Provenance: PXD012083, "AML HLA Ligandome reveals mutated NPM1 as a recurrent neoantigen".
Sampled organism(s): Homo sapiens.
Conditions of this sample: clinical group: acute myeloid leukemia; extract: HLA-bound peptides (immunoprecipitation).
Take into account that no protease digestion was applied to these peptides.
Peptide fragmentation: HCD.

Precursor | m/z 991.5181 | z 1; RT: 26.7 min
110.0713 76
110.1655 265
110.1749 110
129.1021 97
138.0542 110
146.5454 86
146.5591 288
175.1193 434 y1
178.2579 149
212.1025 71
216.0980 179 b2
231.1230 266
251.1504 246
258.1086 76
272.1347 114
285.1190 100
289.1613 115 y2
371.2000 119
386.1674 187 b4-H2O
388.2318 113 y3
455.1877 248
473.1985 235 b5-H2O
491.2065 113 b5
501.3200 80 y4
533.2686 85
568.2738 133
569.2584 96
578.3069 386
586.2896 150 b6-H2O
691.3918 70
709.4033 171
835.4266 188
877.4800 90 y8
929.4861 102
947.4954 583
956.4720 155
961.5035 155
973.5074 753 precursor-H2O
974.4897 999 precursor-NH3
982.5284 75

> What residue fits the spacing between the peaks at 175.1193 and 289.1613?
The observed gap, 114.0420, agrees with the residue mass of asparagine (N), 114.0429.

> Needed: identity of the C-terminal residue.
Arginine, written R.

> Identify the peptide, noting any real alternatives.
NTSTSIVNR, 0.99

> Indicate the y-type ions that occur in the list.
y1, y2, y3, y4 and y8.

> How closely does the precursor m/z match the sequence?
The expected m/z is 991.5167, making the error +1.4 ppm.